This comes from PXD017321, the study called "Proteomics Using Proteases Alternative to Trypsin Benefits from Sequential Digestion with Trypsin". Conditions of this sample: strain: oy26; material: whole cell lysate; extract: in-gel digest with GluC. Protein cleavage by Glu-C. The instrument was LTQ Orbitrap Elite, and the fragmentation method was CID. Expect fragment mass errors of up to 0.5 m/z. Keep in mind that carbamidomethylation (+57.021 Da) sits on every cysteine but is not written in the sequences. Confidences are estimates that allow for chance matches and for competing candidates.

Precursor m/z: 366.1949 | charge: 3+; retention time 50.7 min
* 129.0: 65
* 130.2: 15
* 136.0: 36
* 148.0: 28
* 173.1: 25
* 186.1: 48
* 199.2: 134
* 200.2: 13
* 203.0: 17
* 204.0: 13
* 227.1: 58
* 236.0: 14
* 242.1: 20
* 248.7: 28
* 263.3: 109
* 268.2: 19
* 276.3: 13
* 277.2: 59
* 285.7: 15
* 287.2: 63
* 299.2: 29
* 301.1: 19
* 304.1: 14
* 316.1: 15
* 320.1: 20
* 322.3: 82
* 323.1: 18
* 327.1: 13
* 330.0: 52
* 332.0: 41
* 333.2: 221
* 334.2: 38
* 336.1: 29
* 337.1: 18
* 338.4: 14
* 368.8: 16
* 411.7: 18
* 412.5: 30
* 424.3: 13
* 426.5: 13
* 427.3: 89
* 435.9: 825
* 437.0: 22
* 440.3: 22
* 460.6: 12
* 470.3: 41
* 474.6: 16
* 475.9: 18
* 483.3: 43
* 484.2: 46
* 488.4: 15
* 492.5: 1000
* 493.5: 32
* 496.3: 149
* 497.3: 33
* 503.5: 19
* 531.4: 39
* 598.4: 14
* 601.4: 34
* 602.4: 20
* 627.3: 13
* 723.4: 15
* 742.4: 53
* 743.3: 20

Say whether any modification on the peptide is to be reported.
No, none.

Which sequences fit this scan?
1. LLKDMYGKE: 99%

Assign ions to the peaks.
  136.0 Imm-Y
  148.0 y1
  199.2 a2
  227.1 b2
  248.7 y4++
  333.2 y3
  435.9 y7++
  470.3 b4
  492.5 y8++
  496.3 y4
  497.3 y4 isotope
  601.4 b5
  742.4 y6
  743.3 y6 isotope

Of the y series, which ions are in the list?
y1, y3, y4, y6, y7 and y8.

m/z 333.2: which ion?
Peak at m/z 333.2, assigned y3: the last 3 residues (GKE), charge 1+.

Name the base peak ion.
At m/z 492.5: y8++, corresponding to the last 8 residues (LKDMYGKE), charge 2+.

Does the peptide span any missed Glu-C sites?
Zero.